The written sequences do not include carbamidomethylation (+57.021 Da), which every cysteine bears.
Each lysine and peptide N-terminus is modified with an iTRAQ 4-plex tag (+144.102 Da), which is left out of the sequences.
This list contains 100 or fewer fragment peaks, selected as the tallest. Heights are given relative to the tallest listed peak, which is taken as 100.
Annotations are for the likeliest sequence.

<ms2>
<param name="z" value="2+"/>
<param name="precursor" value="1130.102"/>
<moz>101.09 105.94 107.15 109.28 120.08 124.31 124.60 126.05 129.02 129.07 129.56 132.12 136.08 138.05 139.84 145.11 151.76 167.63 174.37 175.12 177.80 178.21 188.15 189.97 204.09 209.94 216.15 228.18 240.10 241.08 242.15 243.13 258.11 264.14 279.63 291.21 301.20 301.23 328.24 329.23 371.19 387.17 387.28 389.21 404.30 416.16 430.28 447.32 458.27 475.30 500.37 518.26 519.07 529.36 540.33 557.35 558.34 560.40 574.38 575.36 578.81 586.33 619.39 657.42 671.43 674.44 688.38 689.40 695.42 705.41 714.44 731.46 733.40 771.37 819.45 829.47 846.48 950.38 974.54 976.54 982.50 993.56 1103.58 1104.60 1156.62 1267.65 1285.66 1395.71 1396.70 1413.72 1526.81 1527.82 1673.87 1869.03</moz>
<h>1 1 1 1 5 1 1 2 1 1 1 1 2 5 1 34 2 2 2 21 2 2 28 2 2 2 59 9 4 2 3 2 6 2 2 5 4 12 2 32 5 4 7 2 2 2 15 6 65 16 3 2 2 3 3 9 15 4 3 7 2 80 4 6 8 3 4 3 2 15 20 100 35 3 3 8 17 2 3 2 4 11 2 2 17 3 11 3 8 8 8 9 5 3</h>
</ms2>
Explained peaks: 175.12 -> y_1 +R | 447.32 -> y_2 +K | 560.40 -> y_3 +L | 674.44 -> y_4 +N | 731.46 -> y_5 +G | 993.56 -> y_7 +FD | 1156.62 -> y_8 +Y | 578.81 -> y_8²⁺ | 1285.66 -> y_9 +E | 1526.81 -> y_11 +LQ | 1673.87 -> y_12 +F | 216.15 -> b_1 +A | 329.23 -> b_2 +L | 458.27 -> b_3 +E | 586.33 -> b_4 +Q | 733.40 -> b_5 +F | 846.48 -> b_6 +L | 974.54 -> b_7 +Q | 1103.58 -> b_8 +E | 1413.72 -> b_10 +YF | 657.42 -> y_4-NH3 | 714.44 -> y_5-NH3 | 976.54 -> y_7-NH3 | 1267.65 -> y_9-H2O | 1395.71 -> b_10-H2O | 1396.70 -> b_10-NH3 | 188.15 -> a_1 | 301.23 -> a_2 | 430.28 -> a_3 | 558.34 -> a_4 | 705.41 -> a_5 | 240.10 -> internal EQ-H2O | 242.15 -> internal LQ | 243.13 -> internal LE | 258.11 -> internal EQ | 371.19 -> internal LEQ | 518.26 -> internal LEQF | 557.35 -> internal GNLK | 120.08 -> Imm-F | 136.08 -> Imm-Y | 145.11 -> intact tag | 1527.82 -> y_11 iso1
Interpretation: ALEQFLQEYFDGNLKR, 0.99
Calculated monoisotopic mass: 2258.1939 Da; Intensity explained: 81%; Bonds covered: 15 of 15; Source protein: Protein disulfide-isomerase A3 (Pdia3, P27773); Position in protein: 348-363; Organism: Mus musculus; Order not shown by the fragments: none

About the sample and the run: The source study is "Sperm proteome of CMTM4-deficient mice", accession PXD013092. The sample was sourced from Mus musculus. Sample conditions: material: sperm; itraq mix: Cmtm4 knockout and wild type. Digested with trypsin. The instrument in this experiment was Q Exactive.